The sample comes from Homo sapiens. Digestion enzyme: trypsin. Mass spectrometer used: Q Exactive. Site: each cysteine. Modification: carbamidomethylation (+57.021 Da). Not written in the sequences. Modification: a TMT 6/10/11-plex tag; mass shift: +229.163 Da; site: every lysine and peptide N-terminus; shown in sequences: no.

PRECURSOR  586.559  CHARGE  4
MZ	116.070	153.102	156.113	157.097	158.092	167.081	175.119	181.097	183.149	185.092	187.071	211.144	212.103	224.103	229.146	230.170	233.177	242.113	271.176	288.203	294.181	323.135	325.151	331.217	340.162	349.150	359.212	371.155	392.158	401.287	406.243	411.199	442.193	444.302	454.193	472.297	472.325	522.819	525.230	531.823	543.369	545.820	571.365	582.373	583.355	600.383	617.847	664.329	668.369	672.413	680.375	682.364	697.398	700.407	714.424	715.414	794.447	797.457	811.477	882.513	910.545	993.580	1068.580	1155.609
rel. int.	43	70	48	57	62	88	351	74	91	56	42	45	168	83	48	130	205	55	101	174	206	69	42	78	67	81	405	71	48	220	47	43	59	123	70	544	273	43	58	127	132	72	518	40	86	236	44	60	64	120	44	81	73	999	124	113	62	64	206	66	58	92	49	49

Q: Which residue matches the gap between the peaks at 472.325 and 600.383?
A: Gap of 128.058 observed, consistent with residue mass 128.059 for glutamine (Q).

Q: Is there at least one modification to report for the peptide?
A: Yes. Modification list: phosphorylation on T7.

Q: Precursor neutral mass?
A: 2342.207 Da = 4 × (m/z − 1.00728).

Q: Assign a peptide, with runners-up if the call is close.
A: ELVEPLT[Phospho]PSGEAPNQALLR
Conf.: fairly high, 95%
Lower-ranked matches: none

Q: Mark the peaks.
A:
175.12 y(1)
288.20 y(2)
401.29 y(3)
472.33 y(4)
600.38 y(5)
714.42 y(6)
811.48 y(7)
406.24 y(7)²⁺
882.51 y(8)
1068.58 y(10)
1155.61 y(11)
359.21 b(1)
472.30 b(2)
571.37 b(3)
700.41 b(4)
797.46 b(5)
910.55 b(6)
158.09 y(1)-NH3
271.18 y(2)-NH3
583.36 y(5)-NH3
697.40 y(6)-NH3
794.45 y(7)-NH3
993.58 b(7)-H3PO4
331.22 a(1)
444.30 a(2)
543.37 a(3)
672.41 a(4)
157.10 internal PS-CO
167.08 internal PS-H2O
183.15 internal PL-CO
185.09 internal PS
187.07 internal GE
211.14 internal PL
212.10 internal PN
224.10 internal PSG-H2O
242.11 internal PSG
340.16 internal PNQ
371.16 internal PSGE
392.16 internal PLT[Phospho]
411.20 internal APNQ
442.19 internal PSGEA
230.17 intact tag

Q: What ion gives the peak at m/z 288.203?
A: For m/z 288.203, the assignment is y(2): the last 2 residues (LR), charge 1+.